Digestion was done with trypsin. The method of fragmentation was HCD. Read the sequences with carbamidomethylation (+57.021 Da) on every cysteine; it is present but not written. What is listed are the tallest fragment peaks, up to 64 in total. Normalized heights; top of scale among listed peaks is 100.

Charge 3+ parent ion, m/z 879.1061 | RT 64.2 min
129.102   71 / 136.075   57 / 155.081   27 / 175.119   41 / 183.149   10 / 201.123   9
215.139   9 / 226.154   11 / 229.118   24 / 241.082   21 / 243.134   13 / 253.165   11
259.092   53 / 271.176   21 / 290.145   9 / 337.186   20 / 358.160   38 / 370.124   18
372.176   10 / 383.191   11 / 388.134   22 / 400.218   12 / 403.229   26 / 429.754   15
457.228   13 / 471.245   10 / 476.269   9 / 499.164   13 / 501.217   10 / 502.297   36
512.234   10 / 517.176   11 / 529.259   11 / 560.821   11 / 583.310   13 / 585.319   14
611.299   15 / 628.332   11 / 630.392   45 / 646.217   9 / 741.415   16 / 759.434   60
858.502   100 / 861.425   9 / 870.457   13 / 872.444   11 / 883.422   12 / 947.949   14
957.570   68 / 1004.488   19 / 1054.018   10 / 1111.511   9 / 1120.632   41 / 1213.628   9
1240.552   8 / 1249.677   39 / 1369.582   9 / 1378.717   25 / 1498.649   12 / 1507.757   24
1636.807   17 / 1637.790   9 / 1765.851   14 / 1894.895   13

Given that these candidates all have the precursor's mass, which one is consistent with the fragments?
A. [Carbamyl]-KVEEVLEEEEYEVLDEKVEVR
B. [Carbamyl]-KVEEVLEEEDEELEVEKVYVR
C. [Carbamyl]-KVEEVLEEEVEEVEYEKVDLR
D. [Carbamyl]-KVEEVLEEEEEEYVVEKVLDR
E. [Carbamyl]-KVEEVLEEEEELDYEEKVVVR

The answer is D. Per candidate, the matched b and y ions number 20 for A, 15 for B, 19 for C, 27 for D and 19 for E.

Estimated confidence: very high, 99%
Marked peaks:
| m/z | ion |
|---|---|
| 858.502 | y7 |
| 957.570 | y8 |
| 759.434 | y6 |
| 136.075 | imm(Y) |
| 259.092 | int. EE |
| 630.392 | y5 |
| 175.119 | y1 |
| 1120.632 | y9 |
| 1249.677 | y10 |
| 358.160 | int. VEE |
| 502.297 | y4 |
| 403.229 | y3 |
| 1378.717 | y11 |
| 229.118 | int. VE |
| 1507.757 | y12 |
| 388.134 | int. EEE |
| 241.082 | int. EE-H2O |
| 271.176 | b2 |
| 1004.488 | y16^2+ |
| 370.124 | int. EEE-H2O |
| 1636.807 | y13 |
| 741.415 | b6 |
| 611.299 | b5-NH3 |
| 429.754 | y7^2+ |
| 947.949 | y15^2+ |
| 1765.851 | y14 |
| 870.457 | b7 |
| 457.228 | int. VEEV |
| 243.134 | int. LE |
| 1894.895 | y15 |
| 883.422 | y14^2+ |
| 1498.649 | b12-NH3 |
| 400.218 | b3 |
| 560.821 | y9^2+ |
| 253.165 | b2-H2O |
| 517.176 | int. EEEE |
| 383.191 | b3-NH3 |
| 529.259 | b4 |
| 628.332 | b5 |
| 471.245 | int. EEVL |
| 501.217 | int. LEEE |
| 1054.018 | y17^2+ |
| 372.176 | int. LEE |
| 512.234 | b4-NH3 |
| 1111.511 | b9-NH3 |
| 215.139 | int. LE-CO |
| 290.145 | y2 |
| 201.123 | int. VE-CO |
| 1240.552 | b10-NH3 |